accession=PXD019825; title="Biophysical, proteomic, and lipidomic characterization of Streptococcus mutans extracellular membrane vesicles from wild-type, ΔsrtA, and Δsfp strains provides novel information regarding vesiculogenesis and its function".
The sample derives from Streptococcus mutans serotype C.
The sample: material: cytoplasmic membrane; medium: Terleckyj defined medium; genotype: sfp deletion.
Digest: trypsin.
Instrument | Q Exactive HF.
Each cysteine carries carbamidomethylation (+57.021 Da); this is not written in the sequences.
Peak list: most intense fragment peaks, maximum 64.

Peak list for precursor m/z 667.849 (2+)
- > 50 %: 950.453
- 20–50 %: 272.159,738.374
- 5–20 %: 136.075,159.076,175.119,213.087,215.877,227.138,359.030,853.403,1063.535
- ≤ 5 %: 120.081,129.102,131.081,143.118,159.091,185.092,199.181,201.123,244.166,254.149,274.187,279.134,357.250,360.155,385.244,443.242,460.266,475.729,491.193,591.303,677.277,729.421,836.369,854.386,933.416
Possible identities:
1) TGLLPDFMWVR (0.99)
PTMs: none
Monoisotopic mass: 1333.6853 Da
Share of listed intensity explained: 87%
Bond coverage: 9 of 10
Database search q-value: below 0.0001
Source protein: Glucanase (IGS65_001480, A0AAX1K3B2)
Protein positions: 235-245
Protein's organism: Streptococcus mutans
Measured neutral mass: 1333.683 Da
Fragment ions: 175.119 y1, 274.187 y2, 460.266 y3, 591.303 y4, 738.374 y5, 853.403 y6, 950.453 y7, 475.729 y7++, 1063.535 y8, 159.076 b2, 272.159 b3, 385.244 b4, 443.242 y3-NH3, 836.369 y6-NH3, 933.416 y7-NH3, 254.149 b3-H2O, 131.081 a2, 244.166 a3, 357.250 a4, 185.092 PD-CO internal, 213.087 PD internal, 360.155 PDF internal, 491.193 PDFM internal, 677.277 PDFMW internal, 120.081 F immonium, 159.091 W immonium